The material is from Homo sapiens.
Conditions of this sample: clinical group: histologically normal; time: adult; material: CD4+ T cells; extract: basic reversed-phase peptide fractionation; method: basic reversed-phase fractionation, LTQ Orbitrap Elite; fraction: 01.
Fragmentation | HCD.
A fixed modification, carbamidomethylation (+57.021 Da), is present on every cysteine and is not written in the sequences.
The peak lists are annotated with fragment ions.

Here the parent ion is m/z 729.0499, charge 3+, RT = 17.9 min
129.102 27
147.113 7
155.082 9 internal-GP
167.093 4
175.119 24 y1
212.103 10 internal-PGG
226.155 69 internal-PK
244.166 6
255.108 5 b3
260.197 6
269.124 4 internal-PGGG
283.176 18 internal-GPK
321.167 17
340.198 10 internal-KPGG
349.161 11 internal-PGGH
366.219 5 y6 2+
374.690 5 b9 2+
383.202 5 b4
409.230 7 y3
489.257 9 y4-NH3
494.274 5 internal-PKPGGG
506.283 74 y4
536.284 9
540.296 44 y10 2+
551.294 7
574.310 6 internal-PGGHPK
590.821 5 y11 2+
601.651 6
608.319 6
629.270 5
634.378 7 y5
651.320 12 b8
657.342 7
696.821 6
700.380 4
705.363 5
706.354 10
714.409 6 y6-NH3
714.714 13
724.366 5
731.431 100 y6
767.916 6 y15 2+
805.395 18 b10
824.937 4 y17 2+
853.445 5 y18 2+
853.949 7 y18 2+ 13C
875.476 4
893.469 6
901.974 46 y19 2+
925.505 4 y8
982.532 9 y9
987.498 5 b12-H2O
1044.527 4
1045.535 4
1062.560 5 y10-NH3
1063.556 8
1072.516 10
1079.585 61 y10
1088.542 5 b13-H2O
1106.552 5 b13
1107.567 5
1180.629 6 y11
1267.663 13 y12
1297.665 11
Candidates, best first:
#1 (+43.01)-GGPKPGGGPGLSTPGGHPKPPHR - 0.99
Molecular formula: C95H149N33O27
Calculated monoisotopic mass: 2184.1301 Da
Error: -1.0 ppm
Cleavages seen: 17 of 22